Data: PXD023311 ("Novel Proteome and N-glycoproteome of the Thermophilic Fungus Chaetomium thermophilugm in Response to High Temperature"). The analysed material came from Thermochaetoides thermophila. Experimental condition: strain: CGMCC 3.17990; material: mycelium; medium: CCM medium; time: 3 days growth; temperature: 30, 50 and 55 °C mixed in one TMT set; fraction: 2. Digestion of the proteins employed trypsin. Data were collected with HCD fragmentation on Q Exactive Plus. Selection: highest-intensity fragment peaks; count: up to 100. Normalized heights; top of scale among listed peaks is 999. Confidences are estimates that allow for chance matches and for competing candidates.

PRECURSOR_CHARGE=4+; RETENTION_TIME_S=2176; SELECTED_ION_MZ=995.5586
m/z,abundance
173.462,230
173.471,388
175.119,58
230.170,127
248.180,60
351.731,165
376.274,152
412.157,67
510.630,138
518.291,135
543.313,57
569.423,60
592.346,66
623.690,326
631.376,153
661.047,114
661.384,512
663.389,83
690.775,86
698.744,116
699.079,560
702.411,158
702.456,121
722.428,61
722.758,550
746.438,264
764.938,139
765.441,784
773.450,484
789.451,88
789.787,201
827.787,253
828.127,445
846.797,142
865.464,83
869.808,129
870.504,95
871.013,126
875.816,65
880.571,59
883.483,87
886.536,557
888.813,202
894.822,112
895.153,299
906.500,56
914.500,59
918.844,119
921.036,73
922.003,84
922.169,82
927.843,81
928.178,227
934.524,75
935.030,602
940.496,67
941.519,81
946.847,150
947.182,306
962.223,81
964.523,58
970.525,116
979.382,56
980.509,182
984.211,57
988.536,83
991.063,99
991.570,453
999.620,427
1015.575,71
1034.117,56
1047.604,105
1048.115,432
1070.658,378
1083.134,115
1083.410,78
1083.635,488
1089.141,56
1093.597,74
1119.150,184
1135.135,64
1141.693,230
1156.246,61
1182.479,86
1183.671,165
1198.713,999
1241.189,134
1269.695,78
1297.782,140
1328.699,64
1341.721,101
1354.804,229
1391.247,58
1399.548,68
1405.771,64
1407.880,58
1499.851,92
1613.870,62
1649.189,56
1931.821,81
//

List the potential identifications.
(tmt)-K(tmt)DPK(tmt)EEDPIEILAAEDGSGVGAALIAALTLER [very high, 99%]

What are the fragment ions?
1198.713: y12
765.441: b7(2+)
935.030: b10(2+)
699.079: b12(3+)
886.536: y8
722.758: b13(3+)
661.384: b11(3+)
1083.635: b13(2+)
773.450: y7
991.570: b11(2+)
828.127: b16(3+)+i
1048.115: b12(2+)
999.620: y9
1070.658: y10
623.690: b10(3+)
947.182: b21(3+)+i
895.153: b19(3+)+i
746.438: b14(3+)
827.787: b16(3+)
1141.693: y11
1354.804: y14
928.178: b20(3+)+i
789.787: b15(3+)+i
1119.150: b14(2+)
351.731: b2(2+)
1183.671: b15(2+)
702.411: y6
631.376: y5
946.847: b21(3+)
846.797: b17(3+)
1297.782: y13
510.630: b7(3+)
518.291: y4
1241.189: b16(2+)
230.170: intact tag
871.013: b9(2+)+i
702.456: b2
970.525: b22(3+)
894.822: b19(3+)
1341.721: b19(2+)
991.063: prec-H2O(4+)
870.504: b9(2+)
789.451: b15(3+)
927.843: b20(3+)
1269.695: b17(2+)
875.816: b18(3+)
1613.870: y17
175.119: y1
1391.247: b20(2+)
Likely co-fragmented peptide: (tmt)-EC(cam)M(ox)QEC(cam)VSEFISFITSEASEK(tmt) [z=3] - y1 376.274, y3 592.346, y4 663.389, y7 980.509, b6 1083.410, y8 1093.597, b7 1182.479